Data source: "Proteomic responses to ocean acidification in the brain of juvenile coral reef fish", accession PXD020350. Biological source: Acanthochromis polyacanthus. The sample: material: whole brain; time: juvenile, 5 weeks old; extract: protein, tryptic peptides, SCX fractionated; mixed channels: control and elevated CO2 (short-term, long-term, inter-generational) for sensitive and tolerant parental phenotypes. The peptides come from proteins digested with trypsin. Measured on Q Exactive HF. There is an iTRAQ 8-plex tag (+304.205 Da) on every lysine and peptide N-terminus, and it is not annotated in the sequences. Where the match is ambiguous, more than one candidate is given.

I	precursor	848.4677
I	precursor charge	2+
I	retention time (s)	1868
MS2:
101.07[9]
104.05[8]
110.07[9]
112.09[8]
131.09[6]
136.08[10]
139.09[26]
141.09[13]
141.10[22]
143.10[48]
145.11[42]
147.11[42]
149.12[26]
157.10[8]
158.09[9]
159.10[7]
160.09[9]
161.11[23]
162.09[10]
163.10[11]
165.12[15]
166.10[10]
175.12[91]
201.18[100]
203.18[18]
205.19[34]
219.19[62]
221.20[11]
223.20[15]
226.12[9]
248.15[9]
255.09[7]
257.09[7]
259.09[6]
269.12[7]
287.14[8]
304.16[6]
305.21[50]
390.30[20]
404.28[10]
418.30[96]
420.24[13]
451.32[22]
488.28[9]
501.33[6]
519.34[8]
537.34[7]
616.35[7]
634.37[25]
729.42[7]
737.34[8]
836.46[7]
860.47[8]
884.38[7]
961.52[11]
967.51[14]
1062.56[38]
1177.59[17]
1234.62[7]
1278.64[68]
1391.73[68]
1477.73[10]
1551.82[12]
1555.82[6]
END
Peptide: ITDTTMLQAIER, 0.99
PTMs: only the fixed ones | Elemental formula: C65[13C]7H126N19[15N]O24S | Cleavages seen: 10 of 11 | Taxon: Acanthochromis polyacanthus | Measured neutral mass: 1694.921 Da
Fragment ions: 418.30 (b1) | 175.12 (y1) | 1278.64 (y11) | 305.21 (cleaved tag) | 1062.56 (y9) | 634.37 (b3) | 390.30 (a1) | 1177.59 (y10) | 967.51 (b6) | 961.52 (y8) | 101.07 (imm(Q)) | 488.28 (y4) | 158.09 (y1-NH3) | 860.47 (y7) | 519.34 (b2) | 104.05 (imm(M)) | 287.14 (y2-NH3) | 112.09 (imm(R-NH3)) | 729.42 (y6) | 616.35 (y5) | 836.46 (b5) | 501.33 (b2-H2O) | 304.16 (y2)